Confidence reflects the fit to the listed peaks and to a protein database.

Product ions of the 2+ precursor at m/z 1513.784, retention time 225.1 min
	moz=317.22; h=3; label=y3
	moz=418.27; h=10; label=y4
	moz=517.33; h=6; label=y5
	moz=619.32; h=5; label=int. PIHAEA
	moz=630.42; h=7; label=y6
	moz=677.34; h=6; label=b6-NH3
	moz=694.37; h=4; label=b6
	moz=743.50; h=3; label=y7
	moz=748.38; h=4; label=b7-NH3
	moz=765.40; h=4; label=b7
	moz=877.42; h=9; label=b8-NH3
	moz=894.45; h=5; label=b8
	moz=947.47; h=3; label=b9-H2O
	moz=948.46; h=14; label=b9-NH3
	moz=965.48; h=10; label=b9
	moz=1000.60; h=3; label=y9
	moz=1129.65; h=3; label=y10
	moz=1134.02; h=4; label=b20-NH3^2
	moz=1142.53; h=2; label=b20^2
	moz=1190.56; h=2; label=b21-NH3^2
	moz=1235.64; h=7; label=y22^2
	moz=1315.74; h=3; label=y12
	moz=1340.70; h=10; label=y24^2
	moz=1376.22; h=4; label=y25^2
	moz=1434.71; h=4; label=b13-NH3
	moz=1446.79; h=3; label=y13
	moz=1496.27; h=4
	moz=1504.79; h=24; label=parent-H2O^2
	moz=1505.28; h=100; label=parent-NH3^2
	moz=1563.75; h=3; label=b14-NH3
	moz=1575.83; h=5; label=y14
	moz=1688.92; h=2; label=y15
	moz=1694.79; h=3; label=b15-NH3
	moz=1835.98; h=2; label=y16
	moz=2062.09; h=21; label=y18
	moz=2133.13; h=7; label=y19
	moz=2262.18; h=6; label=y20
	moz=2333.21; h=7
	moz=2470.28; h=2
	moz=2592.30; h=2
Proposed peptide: QFAPIHAEAPEFIEMSVEQEILVTGIK (high, 99%)
Chemical formula: C138H216N32O42S
Intensity explained: 95%
Bonds covered: 19 of 26
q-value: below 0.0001
Neutral mass: 3025.553 Da
Stretches of unproven order: Q1-F2, P4-I5, P10-E11, S16-V17, Q19-E20, G25-K27

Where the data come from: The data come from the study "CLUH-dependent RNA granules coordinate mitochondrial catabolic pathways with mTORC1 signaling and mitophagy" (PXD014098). Taxonomy: Mus musculus. Proteins extracted in 4% SDS, acetone precipitated, reduced/alkylated, LysC/trypsin digested, SDB-RPS StageTip desalted; Easy nLC 1000 with 50 cm C18 column, 240 min gradient, Q Exactive Plus DDA top10 HCD; MaxQuant LFQ. Sample details: material: primary hepatocytes; genotype: liver-specific Cluh knockout. The enzyme used for digestion was trypsin. Fragmentation = HCD.